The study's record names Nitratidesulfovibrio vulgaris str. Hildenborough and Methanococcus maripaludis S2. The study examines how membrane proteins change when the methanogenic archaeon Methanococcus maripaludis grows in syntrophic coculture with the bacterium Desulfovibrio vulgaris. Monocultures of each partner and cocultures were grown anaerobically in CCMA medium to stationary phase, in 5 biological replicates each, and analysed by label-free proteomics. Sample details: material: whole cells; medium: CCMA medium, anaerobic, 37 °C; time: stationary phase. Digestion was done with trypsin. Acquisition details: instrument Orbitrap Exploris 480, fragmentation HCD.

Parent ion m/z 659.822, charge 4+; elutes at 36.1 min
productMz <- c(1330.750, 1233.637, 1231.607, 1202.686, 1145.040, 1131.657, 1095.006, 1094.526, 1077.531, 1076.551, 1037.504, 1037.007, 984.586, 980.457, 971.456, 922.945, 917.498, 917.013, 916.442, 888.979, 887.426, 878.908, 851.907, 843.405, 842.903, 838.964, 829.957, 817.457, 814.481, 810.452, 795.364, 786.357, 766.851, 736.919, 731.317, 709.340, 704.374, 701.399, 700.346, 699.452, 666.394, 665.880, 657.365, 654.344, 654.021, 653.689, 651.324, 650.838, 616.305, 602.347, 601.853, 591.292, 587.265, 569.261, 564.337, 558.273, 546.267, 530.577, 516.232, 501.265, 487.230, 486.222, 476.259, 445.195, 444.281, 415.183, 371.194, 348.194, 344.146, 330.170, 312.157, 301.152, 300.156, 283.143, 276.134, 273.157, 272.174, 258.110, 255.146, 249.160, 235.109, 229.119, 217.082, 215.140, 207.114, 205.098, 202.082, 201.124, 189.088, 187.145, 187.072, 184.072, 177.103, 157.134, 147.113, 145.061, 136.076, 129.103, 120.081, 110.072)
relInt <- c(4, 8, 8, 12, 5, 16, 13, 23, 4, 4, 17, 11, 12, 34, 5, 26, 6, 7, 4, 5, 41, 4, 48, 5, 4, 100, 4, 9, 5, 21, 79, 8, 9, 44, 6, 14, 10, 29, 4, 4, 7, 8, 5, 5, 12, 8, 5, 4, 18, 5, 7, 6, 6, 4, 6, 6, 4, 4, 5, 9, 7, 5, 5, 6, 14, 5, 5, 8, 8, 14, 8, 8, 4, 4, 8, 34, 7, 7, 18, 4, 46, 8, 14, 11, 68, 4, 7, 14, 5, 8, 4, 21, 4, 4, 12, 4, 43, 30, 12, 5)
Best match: AYLTDLDAAIGDADHGINMDRGFGK, probability 99%
Formula: C113H174N32O39S | Calculated monoisotopic mass: 2635.2337 Da | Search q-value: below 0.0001 | Measured neutral mass: 2635.259 Da
Interpreted peaks: 795.364 [y15^2]; 207.114 [a2]; 851.907 [y16^2]; 235.109 [b2]; 136.076 [Imm-Y]; 887.426 [y17^2]; 980.457 [y19^2]; 129.103 [y1-H2O]; 922.945 [y18^2]; 616.305 [y11^2]; 1037.504 [y20^2 isotope]; 709.340 [y13^2]; 217.082 [int(TD)]; 201.124 [int(DL-CO)]; 330.170 [int(LTD)]; 120.081 [Imm-F]; 147.113 [y1]; 1037.007 [y20^2]; 215.140 [int(LT)]; 766.851 [y14^2]; 229.119 [int(DL)]; 344.146 [int(DLD)]; 1231.607 [y11]; 312.157 [int(LTD-H2O)]; 187.145 [int(LT-CO)]; 348.194 [b3]; 786.357 [y15-H2O^2]; 258.110 [int(DAA)]; 445.195 [int(TDLD)]; 971.456 [y19-H2O^2]; 843.405 [y16-H2O^2 isotope]; 110.072 [Imm-H]; 371.194 [int(LDAA)]; 415.183 [int(DLDA)]; 1145.040 [y22^2]; 189.088 [int(TD-CO)]; 1077.531 [y10-NH3]; 300.156 [int(LDA)]; 205.098 [int(GF)]; 187.072 [int(DA)]; 530.577 [y15^3]; 177.103 [int(GF-CO)]; 878.908 [y17-NH3^2]; 842.903 [y16-H2O^2]; 916.442 [b9-H2O]